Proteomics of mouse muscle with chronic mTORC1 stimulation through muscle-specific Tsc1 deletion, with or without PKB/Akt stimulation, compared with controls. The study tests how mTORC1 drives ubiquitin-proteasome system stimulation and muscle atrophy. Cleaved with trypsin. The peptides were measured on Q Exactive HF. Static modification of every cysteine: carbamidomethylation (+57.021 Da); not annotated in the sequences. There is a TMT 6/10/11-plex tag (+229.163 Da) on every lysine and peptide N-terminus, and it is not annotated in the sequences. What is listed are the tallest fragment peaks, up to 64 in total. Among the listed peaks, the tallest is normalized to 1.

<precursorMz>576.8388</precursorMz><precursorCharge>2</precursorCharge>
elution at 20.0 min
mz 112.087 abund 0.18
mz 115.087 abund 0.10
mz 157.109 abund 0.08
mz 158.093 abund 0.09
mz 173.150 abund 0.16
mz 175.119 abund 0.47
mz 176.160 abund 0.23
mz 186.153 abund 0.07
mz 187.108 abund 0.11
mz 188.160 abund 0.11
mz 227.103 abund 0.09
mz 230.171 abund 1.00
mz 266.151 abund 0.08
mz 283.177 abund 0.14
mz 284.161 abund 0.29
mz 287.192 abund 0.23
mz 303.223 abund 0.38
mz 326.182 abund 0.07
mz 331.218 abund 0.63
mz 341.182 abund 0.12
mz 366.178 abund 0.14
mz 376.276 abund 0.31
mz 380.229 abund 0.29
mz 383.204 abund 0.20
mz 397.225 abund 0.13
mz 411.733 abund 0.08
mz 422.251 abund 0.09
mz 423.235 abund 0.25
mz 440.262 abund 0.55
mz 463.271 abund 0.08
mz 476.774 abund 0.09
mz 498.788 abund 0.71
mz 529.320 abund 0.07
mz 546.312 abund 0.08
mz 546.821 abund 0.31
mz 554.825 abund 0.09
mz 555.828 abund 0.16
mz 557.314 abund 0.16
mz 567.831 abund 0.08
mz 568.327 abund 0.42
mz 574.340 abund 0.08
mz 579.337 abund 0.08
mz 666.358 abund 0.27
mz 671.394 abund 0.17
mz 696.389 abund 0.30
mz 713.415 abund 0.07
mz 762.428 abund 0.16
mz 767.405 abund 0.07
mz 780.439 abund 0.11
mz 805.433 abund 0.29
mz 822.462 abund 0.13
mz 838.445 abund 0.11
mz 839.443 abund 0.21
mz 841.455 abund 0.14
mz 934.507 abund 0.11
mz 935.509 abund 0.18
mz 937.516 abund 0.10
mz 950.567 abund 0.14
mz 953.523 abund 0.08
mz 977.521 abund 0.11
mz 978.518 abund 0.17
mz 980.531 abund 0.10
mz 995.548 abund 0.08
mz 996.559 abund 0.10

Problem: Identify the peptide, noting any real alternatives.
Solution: TPERPPAR [0.95]

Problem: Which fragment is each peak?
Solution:
| m/z | ion |
|---|---|
| 175.119 | y1 |
| 440.262 | y4 |
| 822.462 | y7 |
| 411.733 | y7²⁺ |
| 331.218 | b1 |
| 557.314 | b3 |
| 713.415 | b4 |
| 157.109 | y1-H2O |
| 158.093 | y1-NH3 |
| 326.182 | y3-NH3 |
| 422.251 | y4-H2O |
| 423.235 | y4-NH3 |
| 579.337 | y5-NH3 |
| 805.433 | y7-NH3 |
| 696.389 | b4-NH3 |
| 397.225 | b5-NH3²⁺ |
| 303.223 | a1 |
| 529.320 | a3 |
| 567.831 | prec-H2O²⁺ |
| 568.327 | prec-NH3²⁺ |
| 266.151 | int. PPA |
| 383.204 | int. PER |
| 112.087 | immonium R-NH3 |
| 230.171 | intact tag |

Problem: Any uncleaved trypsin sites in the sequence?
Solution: Zero missed sites.

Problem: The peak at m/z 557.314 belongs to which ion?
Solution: m/z 557.314 represents b3, namely the first 3 residues (TPE), charge 1+.

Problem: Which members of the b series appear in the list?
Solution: b1, b3 and b4.